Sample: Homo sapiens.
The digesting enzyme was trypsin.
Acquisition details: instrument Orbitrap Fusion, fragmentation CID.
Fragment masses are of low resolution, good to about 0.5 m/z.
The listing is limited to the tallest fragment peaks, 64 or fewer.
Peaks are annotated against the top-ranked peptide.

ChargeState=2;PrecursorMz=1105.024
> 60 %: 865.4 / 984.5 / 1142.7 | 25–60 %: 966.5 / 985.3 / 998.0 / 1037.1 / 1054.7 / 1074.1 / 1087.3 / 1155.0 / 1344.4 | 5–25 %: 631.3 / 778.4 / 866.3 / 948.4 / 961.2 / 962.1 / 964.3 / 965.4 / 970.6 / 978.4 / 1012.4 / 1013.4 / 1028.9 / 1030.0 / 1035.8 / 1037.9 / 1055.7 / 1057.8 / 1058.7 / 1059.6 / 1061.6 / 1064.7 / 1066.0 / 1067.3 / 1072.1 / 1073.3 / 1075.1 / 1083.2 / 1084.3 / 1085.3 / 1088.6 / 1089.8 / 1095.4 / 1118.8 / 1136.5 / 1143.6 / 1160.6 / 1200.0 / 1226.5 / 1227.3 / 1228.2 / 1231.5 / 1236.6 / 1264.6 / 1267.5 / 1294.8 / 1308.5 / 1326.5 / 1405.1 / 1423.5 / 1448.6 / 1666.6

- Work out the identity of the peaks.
  m/z 631.3: y(5)
m/z 778.4: y(6)
m/z 865.4: y(7)
m/z 866.3: y(7) M+1
m/z 978.4: y(8)
m/z 998.0: y(18)^2
m/z 1073.3: b(10)
m/z 1136.5: y(10)
m/z 1231.5: b(12)
m/z 1308.5: y(12)
m/z 1326.5: b(13)-18
m/z 1344.4: b(13)
m/z 1423.5: y(13)
m/z 1666.6: y(15)

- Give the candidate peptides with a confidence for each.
  TIQEADQDGDSAISFTEFVK[Label:13C(6)15N(2)] (prob. 0.99)